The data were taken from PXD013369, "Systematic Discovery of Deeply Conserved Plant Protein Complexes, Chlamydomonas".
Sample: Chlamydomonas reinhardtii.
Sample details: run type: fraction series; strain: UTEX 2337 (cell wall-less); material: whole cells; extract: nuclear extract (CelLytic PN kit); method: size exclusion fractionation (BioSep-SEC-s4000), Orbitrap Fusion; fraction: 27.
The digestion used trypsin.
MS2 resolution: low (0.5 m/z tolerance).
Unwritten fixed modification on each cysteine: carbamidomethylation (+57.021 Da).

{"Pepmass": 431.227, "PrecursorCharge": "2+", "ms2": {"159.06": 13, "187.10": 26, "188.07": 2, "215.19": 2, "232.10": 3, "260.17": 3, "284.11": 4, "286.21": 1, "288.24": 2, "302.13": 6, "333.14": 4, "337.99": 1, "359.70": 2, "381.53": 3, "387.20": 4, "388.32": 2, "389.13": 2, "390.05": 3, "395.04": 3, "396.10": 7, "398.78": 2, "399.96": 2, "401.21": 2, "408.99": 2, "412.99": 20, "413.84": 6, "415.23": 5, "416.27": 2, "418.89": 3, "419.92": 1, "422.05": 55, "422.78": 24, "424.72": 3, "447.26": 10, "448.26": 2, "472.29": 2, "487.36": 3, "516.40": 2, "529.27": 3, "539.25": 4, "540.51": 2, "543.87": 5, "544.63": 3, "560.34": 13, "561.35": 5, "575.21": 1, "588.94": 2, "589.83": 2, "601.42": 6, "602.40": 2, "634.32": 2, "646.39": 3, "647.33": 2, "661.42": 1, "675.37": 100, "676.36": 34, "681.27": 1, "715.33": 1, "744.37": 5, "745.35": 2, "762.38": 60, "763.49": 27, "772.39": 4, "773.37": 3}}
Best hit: VSDLNWK
Estimated probability: 99%
Runners-up: -
Calculated monoisotopic mass: 860.4392 Da; Order not fixed by the main ion series: W6-K7
Ions assigned:
y2 333.14
y3 447.26
y4 560.34
y5 675.37
y6 762.38
b2 187.10
b3 302.13
b4 415.23
b5 529.27
y6-18 744.37
b3-18 284.11
a4 387.20
precursor-18(2+) 422.05
Imm-W 159.06
b4 M+1 416.27
y3 M+1 448.26
y4 M+1 561.35
y5 M+1 676.36
y6 M+1 763.49